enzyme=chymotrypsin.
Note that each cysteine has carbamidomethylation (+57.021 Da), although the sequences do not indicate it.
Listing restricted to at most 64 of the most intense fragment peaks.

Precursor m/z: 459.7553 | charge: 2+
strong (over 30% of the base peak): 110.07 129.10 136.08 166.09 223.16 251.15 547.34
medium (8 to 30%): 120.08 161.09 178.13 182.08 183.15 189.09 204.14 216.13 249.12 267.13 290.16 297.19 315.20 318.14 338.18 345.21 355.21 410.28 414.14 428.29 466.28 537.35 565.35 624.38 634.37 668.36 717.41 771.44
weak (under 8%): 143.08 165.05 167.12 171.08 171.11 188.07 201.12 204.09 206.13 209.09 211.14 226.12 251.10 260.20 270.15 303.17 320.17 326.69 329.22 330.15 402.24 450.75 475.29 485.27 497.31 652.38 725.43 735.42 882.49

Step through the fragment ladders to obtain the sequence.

The precursor ion (m/z 459.7553, charge 2+) has a neutral mass of 917.496 Da.

y fragments, read from the C-terminus, starting with one water and one proton (19.018):
y1 166.09: +147.07 = F
y2 267.13: +101.04 = T
y? 668.36: +401.23 = residues left unassigned
Whole peptide (MH+) minus the last y ion: 250.14 = a mass that would fit H + L/I

From the N-terminus, the b series, with one proton (1.007) as its origin:
b2 251.15: +250.14 = a mass that would fit H + L/I
b3 338.18: +87.03 = S
b4 466.28: +128.10 = K
b5 565.35: +99.07 = V
b6 652.38: +87.03 = S
From the last b ion up to MH+ less water: 248.11 = a mass that would fit F + T

What the steps support is <250.14>SKVSTF; they leave the rest open.

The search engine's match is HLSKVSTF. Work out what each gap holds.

250.14 = HL (calculated 250.143)
Peptide mass: 917.497 Da (calculated).

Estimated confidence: 0.99
Annotated peaks: 110.07 (imm. H), 120.08 (imm. F), 161.09 (ST-CO internal), 166.09 (y1), 171.08 (ST-H2O internal), 189.09 (ST internal), 201.12 (LS internal), 216.13 (SK internal), 223.16 (a2), 249.12 (y2-H2O), 251.15 (b2), 267.13 (y2), 297.19 (SKV-H2O internal), 315.20 (SKV internal), 320.17 (b3-H2O), 326.69 (b6++), 329.22 (LSK internal), 338.18 (b3), 402.24 (SKVS internal), 428.29 (LSKV internal), 450.75 (parent-H2O++), 466.28 (b4), 537.35 (a5), 547.34 (b5-H2O), 565.35 (b5), 624.38 (a6), 634.37 (b6-H2O), 652.38 (b6), 668.36 (y6), 735.42 (b7-H2O)